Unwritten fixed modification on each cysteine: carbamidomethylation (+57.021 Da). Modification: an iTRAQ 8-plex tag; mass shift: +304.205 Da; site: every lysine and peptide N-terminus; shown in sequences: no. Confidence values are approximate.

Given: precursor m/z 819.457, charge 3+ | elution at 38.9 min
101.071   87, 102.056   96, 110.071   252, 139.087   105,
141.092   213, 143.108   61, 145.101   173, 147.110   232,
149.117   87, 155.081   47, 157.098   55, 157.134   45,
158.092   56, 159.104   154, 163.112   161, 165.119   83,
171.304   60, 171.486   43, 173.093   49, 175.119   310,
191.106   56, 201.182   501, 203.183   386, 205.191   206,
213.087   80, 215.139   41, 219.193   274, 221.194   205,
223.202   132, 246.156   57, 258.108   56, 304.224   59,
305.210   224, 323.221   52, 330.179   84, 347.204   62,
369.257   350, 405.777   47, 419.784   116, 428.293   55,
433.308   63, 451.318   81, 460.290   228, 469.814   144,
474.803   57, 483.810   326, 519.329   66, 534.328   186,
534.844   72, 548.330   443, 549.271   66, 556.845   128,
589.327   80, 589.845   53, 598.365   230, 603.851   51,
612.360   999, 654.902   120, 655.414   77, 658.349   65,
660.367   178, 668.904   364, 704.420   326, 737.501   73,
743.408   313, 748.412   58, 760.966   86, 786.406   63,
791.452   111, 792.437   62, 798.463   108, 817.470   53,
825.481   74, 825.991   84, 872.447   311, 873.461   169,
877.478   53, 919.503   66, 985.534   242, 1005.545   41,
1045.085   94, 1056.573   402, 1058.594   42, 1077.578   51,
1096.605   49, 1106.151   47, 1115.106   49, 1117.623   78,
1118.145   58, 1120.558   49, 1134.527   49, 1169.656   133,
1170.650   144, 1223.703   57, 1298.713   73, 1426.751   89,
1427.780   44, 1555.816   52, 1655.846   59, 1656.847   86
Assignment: KTQEQLALEM(ox)AELTAR, probability 0.99
Modifications: oxidation on M10
Molecular formula: C91[13C]14H182N28[15N]2O34S
Calculated monoisotopic mass: 2455.3566 Da
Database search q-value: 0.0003
Species: Capra hircus
Measured neutral mass: 2455.349 Da
Ion assignments: 101.071 Q immonium, 102.056 E immonium, 158.092 y1-NH3+, 175.119 y1+, 246.156 y2+, 305.210 intact tag, 330.179 y3-NH3+, 347.204 y3+, 369.257 b1++, 419.784 b2++, 460.290 y4+, 474.803 b3-H2O++, 483.810 b3++, 548.330 b4++, 589.327 y5+, 603.851 b5-NH3++, 612.360 b5++, 660.367 y6+, 668.904 b6++, 704.420 b7++, 737.501 b1+, 760.966 b8++, 825.481 b9++, 872.447 y8-CH4SO+, 1120.558 y10+, 1223.703 b5+, 1426.751 y13-CH4SO+, 1655.846 y15-CH4SO+, 1656.847 y15-CH4SO+ isotope

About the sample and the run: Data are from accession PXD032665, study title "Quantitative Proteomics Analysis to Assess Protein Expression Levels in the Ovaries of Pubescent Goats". The biological material was derived from Capra hircus. Sample conditions: strain: Anhui white goat; material: ovary; itraq mix: prepubertal and pubertal ovaries. The protein sample was treated with trypsin for digestion. The data come from Q Exactive HF.